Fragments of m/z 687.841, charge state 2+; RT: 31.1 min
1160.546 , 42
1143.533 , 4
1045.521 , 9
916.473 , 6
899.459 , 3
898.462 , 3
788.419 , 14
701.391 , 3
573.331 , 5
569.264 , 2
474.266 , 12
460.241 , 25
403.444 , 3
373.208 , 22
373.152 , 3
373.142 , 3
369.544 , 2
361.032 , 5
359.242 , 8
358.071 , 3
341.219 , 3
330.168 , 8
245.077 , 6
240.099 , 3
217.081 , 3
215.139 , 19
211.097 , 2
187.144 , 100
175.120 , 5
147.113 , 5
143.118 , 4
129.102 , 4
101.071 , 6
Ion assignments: immonium Q = 101.071, y1-H2O = 129.102, y1 = 147.113, a2 = 187.144, b2 = 215.139, internal DE-CO = 217.081, internal DE = 245.077, b3 = 330.168, y3 = 373.208, y4 = 460.241, b5-H2O = 569.264, y5 = 573.331, y6 = 701.391, y7 = 788.419, y8-H2O = 898.462, y8-NH3 = 899.459, y8 = 916.473, y9 = 1045.521, y10-NH3 = 1143.533, y10 = 1160.546
Suggested sequence: TIDEQSQISPEK
Match confidence: very high, 99%
Close rivals: none in contention
Monoisotopic mass: 1373.6674 Da; Explained intensity: 84%; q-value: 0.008; Taxon: Saccharomyces cerevisiae

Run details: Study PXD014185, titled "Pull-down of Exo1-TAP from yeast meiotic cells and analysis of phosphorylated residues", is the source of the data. The sample was prepared from Saccharomyces cerevisiae. Conditions of this sample: strain: VBD2070; material: meiotic cells; genotype: ndt80 deletion, Exo1-TAP, inducible CDC5; treatment: CDC5 induction; time: 8 h 15 min in meiosis (1 h 15 min after CDC5 induction); medium: sporulation medium; extract: Exo1-TAP pull-down, excised gel band. Enzyme: trypsin. Instrument: Q Exactive HF-X (fragmentation by HCD).